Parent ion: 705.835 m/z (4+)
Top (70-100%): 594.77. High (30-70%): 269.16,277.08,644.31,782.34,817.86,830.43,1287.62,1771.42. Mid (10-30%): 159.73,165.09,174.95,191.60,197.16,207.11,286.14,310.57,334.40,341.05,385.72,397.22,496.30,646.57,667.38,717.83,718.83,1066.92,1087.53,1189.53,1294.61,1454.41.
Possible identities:
1. SIHPHPTMSEAVM[Oxidation]EAVADAYGEVIHL: 0.90
PTMs: oxidation on M13
Molecular formula: C123H190N32O40S2
Theoretical neutral mass: 2819.3259 Da
Share of listed intensity explained: 56%
Bonds covered: 9 of 25
Taxon: Flavobacterium johnsoniae
Observed mass: 2819.311 Da
Peak labels: y(2) (269.16); int M[Oxidation]E (277.08); int VAD (286.14); b(11)++ (594.77); b(12)++ (644.31); y(6) (667.38); b(13)++ (717.83); b(14)++ (782.34); b(15)++ (817.86); y(7) (830.43); y(10) (1087.53); b(12) (1287.62)

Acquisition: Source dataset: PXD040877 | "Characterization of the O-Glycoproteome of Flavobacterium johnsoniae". Taxonomy: Flavobacterium johnsoniae UW101. Sample conditions: strain: UW101; material: soluble fraction; extract: SDS-PAGE gel bands, trypsin digest. Proteins were cut into peptides with trypsin. These spectra were measured on Orbitrap Fusion Lumos.